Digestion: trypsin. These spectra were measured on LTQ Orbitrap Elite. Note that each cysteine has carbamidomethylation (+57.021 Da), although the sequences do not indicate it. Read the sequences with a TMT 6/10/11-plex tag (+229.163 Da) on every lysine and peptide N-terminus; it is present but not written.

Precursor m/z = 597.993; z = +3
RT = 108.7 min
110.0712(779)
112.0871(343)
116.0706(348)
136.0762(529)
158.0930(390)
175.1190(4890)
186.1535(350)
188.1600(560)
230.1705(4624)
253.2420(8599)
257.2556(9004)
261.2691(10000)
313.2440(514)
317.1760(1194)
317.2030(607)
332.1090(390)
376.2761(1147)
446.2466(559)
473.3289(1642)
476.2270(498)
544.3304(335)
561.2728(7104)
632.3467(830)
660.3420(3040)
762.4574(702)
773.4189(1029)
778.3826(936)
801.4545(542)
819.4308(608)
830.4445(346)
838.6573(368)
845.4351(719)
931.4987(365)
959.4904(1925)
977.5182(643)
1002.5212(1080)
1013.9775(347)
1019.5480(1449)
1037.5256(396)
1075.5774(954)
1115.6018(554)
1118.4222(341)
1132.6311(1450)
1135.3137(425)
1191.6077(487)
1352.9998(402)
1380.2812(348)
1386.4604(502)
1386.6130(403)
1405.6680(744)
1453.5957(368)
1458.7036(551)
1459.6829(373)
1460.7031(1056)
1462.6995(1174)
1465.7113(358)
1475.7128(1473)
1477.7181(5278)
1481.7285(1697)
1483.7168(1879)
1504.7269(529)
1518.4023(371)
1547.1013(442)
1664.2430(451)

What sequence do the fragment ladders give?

With a charge of 3+, the precursor at m/z 597.993 amounts to 1790.957 Da as a neutral molecule.

y series | from C-terminus | start H2O + H+ (19.018):
y1 175.1190: +156.1012 = R
y3 476.2270: +301.1080 = a gap, perhaps D + W
y(n) 1019.5480: +543.3210 = a gap, perhaps K(+229.16) + W
y(n) 1132.6311: +113.0831 = L/I
Whole peptide (MH+) minus the last y ion: 659.33 = a gap, left open

b ions in order from the N-terminus, measured from a proton (1.007):
b1 317.2030: +316.1957 = S with the terminal +229.16
b2 446.2466: +129.0436 = E
b3 561.2728: +115.0262 = D
b4 660.3420: +99.0692 = V
b5 773.4189: +113.0769 = L/I
b6 830.4445: +57.0256 = G
b7 959.4904: +129.0459 = E

From b 959.4904, y 476.2270 and the neutral mass: 357.25 = K(+229.16)

These singly charged ions give only part of the sequence: SEDVLGEK[301.1080 Da]R. I and L are not distinguished.

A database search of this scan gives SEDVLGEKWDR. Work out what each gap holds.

WD accounts for the 301.1080 gap (calc. 301.106).
Calculated mass 1790.957 Da; observed 1790.957 Da.

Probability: 0.99
Identified fragments:
- 561.2728: b3
- 175.1190: y1
- 230.1705: cleaved tag
- 660.3420: b4
- 959.4904: b7
- 1132.6311: y7
- 1019.5480: y6
- 1002.5212: y6-NH3
- 773.4189: b5
- 632.3467: a4
- 317.2030: b1
- 446.2466: b2
- 1115.6018: y7-NH3
- 476.2270: y3
- 158.0930: y1-NH3
- 931.4987: a7
- 830.4445: b6
- 112.0871: imm R-NH3
- 544.3304: GEK internal